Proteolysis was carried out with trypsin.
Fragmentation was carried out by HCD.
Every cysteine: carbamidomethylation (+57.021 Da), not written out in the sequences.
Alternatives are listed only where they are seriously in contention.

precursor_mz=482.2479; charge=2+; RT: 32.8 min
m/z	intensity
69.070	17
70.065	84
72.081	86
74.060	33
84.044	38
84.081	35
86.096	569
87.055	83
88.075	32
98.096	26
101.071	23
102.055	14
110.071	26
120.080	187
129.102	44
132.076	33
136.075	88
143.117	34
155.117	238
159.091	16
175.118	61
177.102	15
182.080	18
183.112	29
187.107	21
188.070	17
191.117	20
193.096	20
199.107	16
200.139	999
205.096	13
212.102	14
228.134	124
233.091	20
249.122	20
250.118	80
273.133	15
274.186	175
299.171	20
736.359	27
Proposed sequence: not identified
Measured neutral mass: 962.481 Da